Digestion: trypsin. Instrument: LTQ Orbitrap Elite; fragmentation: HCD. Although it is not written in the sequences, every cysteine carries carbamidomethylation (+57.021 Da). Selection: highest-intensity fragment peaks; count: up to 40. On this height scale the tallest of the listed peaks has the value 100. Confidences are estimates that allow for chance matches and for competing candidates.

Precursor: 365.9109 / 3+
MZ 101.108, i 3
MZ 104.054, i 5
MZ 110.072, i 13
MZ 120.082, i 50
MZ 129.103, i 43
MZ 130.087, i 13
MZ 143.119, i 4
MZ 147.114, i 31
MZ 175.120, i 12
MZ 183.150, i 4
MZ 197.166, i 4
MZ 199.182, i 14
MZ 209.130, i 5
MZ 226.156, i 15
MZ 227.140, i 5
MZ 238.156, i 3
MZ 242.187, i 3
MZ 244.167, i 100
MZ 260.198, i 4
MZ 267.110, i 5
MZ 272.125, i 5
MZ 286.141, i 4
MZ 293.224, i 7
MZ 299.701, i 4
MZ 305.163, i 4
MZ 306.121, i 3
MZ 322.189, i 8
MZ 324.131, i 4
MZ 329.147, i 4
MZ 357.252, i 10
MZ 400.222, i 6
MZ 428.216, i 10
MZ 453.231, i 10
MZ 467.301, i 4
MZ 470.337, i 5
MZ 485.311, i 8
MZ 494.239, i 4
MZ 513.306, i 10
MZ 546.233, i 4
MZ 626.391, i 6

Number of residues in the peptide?
10 residues in total.

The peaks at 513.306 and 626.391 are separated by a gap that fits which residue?
They sit 113.085 apart, and that matches leucine or isoleucine (L/I) (residue mass 113.084).

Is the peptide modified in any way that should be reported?
No, there is none to report.

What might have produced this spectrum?
IKVDGILIPK (99%)

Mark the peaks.
101.108 [K immonium], 129.103 [y1-H2O], 130.087 [y1-NH3], 147.114 [y1], 226.156 [y2-H2O], 227.140 [y2-NH3], 242.187 [b2], 244.167 [y2], 272.125 [int. VDG], 286.141 [int. DGI], 357.252 [y3], 400.222 [int. KVDG], 470.337 [y4], 485.311 [a5], 513.306 [b5], 626.391 [b6]

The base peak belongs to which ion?
The signal at m/z 244.167 is annotated y2: the last 2 residues (PK), charge 1+.